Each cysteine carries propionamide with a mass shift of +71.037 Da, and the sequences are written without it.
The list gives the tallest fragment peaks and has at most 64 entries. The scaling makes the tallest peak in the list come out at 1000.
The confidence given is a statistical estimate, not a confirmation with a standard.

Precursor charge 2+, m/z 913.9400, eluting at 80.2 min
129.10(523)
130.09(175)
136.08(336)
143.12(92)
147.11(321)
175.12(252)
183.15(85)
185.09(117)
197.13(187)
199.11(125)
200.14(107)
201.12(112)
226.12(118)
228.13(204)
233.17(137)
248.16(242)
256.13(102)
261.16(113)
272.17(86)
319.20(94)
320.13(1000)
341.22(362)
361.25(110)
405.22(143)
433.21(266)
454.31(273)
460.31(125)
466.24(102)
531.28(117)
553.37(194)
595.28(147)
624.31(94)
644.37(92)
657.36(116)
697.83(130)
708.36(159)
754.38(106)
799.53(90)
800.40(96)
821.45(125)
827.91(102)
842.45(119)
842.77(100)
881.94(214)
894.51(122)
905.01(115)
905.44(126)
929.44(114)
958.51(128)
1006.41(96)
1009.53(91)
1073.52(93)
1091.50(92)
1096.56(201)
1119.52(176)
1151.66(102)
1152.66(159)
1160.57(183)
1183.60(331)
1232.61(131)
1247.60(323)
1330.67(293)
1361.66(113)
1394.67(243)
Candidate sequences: {"GDFLFSSDHLIEM(+15.99)ATK": "firm, 99%"}
Calculated mass: 1825.8557 Da | Mass error: +5.4 ppm | Observed mass: 1825.865 Da | Order taken from the database: G1-D2
Fragment assignments:
y1 147.11
y2 248.16
y3 319.20
y4 466.24
y5 595.28
y6 708.36
y7 821.45
y8 958.51
y9 1073.52
y10 1160.57
y11 1247.60
y11²⁺ 624.31
y12 1394.67
y12²⁺ 697.83
y13²⁺ 754.38
y14²⁺ 827.91
b3 320.13
b4 433.21
b9 1006.41
b10 1119.52
b11 1232.61
b12 1361.66
y1-H2O 129.10
y1-NH3 130.09
y5-CH4SO 531.28
y6-CH4SO 644.37
y8-CH4SO 894.51
y9-CH4SO 1009.53
y11-CH4SO 1183.60
y12-CH4SO 1330.67
a4 405.22
precursor-CH4SO²⁺ 881.94
precursor-NH3²⁺ 905.44
internal-FL-CO 233.17
internal-FL 261.16

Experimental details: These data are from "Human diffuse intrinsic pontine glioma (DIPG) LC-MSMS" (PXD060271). Organism of origin: Homo sapiens. The protease here was trypsin. Acquisition details: instrument Q Exactive HF, fragmentation HCD.